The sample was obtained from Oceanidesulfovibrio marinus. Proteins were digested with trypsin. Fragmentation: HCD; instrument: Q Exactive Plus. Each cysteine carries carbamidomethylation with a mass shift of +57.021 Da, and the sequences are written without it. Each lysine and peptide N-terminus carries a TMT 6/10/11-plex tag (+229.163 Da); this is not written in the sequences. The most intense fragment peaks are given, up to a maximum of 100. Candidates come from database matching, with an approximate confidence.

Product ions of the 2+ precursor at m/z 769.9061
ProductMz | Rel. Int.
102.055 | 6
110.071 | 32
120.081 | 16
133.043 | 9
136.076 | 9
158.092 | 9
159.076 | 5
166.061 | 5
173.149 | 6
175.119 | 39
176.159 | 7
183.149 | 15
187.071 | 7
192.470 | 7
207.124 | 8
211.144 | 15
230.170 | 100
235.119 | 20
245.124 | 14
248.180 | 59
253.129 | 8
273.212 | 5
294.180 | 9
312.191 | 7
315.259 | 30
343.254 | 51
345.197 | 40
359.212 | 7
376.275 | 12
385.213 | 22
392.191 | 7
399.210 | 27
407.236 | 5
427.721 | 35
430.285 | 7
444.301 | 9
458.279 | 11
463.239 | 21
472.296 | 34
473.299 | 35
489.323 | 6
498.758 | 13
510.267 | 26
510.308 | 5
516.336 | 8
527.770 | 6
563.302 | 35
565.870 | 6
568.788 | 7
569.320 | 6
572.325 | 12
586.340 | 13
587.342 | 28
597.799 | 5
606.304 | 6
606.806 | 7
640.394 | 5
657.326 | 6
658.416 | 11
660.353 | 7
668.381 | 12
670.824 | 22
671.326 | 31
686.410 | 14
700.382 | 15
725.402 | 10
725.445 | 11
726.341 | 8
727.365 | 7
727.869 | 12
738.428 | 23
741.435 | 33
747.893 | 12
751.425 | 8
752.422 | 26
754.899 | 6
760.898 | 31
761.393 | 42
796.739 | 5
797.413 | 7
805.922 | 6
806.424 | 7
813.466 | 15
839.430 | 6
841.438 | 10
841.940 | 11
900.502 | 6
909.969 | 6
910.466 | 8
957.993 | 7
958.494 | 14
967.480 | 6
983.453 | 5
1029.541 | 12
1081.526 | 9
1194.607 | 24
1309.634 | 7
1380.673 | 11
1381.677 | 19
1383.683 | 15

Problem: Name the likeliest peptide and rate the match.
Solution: DLNQLSETFSR
Estimated confidence: 99%
Close rivals: none close

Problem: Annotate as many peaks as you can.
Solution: 102.055 Imm-E, 120.081 Imm-F, 158.092 y1-17, 175.119 y1, 230.170 whole tag, 245.124 y2-17, 345.197 b1, 392.191 y3-17, 430.285 a2, 458.279 b2, 510.267 y4, 572.325 b3, 700.382 b4, 726.341 y6, 760.898 precursor-18^2, 761.393 precursor-17^2, 813.466 b5, 839.430 y7, 900.502 b6, 967.480 y8, 1029.541 b7, 1081.526 y9, 1194.607 y10

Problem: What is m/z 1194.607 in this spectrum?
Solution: The signal at m/z 1194.607 corresponds to y10, namely the last 10 residues (LNQLSETFSR), charge 1+.

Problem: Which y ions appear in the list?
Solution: y1, y4, y6, y7, y8, y9 and y10.

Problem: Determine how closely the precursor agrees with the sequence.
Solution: Referenced to the computed m/z of 769.9042, the error is +2.4 ppm.